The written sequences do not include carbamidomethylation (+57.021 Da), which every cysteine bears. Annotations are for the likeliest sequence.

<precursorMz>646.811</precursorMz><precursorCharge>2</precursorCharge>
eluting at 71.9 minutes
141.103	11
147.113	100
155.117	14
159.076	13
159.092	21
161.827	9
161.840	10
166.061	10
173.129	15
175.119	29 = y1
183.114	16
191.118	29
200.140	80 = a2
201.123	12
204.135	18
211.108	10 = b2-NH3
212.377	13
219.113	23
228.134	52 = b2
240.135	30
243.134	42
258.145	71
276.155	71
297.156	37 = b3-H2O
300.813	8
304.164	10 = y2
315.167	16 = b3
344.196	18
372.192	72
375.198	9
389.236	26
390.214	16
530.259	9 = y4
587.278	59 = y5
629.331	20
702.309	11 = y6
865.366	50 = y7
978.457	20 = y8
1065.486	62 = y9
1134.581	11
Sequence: NLSIYDGPEQ[+0.9840]R [98%]
Formula: C55H85N15O21 | Explained intensity: 39% | Backbone bonds with an ion: 8 of 10 | Protein: Electron transfer flavoprotein-ubiquinone oxidoreductase, mitochondrial (Etfdh, Q6UPE1) | Species: Rattus norvegicus | Measured neutral mass: 1291.607 Da

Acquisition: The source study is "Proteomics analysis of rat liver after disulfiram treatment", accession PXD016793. Material from Rattus norvegicus was analysed. Protease: trypsin. Setup: Q Exactive, HCD.